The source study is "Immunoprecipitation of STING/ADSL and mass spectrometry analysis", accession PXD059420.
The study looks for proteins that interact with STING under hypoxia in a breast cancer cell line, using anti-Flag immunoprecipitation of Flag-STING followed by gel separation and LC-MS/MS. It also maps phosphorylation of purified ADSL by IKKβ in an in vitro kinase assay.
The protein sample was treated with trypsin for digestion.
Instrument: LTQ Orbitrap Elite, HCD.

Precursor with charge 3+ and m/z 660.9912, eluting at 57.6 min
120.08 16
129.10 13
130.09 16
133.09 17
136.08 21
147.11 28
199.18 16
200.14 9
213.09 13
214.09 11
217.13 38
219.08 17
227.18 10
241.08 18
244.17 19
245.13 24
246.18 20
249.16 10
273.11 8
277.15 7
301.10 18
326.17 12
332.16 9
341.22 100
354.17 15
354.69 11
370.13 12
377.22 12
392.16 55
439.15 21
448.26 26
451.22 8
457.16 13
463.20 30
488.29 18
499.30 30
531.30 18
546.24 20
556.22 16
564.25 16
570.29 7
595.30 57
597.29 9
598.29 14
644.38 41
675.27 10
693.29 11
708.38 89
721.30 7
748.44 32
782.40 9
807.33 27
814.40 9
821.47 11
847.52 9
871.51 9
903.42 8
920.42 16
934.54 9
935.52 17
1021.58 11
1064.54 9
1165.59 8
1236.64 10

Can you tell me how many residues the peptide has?
17 residues long.

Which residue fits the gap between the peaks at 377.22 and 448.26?
With a residue mass of 71.04, alanine (A) matches the gap of 71.04.

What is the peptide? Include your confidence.
[Gln->pyro-Glu]-QELPFM[Oxidation]ATENIIM[Oxidation]AMVK [high]

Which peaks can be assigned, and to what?
y1 = 147.11 | y2 = 246.18 | y3 = 377.22 | y4 = 448.26 | y5 = 595.30 | y6 = 708.38 | y6^2 = 354.69 | y7 = 821.47 | y8 = 935.52 | y9 = 1064.54 | y10 = 1165.59 | y11 = 1236.64 | y14^2 = 814.40 | b2 = 241.08 | b3 = 354.17 | b4 = 451.22 | b5 = 598.29 | y1-18 = 129.10 | y1-17 = 130.09 | y6-64 = 644.38 | y8-64 = 871.51 | y14-64^2 = 782.40 | a2 = 213.09 | a3 = 326.17 | a5 = 570.29 | internal-IM[Oxidation]A = 332.16 | internal-NII = 341.22 | internal-PFM[Oxidation] = 392.16 | internal-PFM[Oxidation]A = 463.20 | internal-PFM[Oxidation]AT = 564.25 | imm(F) = 120.08

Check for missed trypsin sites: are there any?
No.

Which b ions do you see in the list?
b2, b3, b4 and b5.

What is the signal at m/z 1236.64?
The peak at m/z 1236.64 is assigned to y11, which represents the last 11 residues (ATENIIMAMVK), charge 1+.

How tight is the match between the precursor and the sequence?
The theoretical m/z is 660.9875, which gives an error of +5.6 ppm.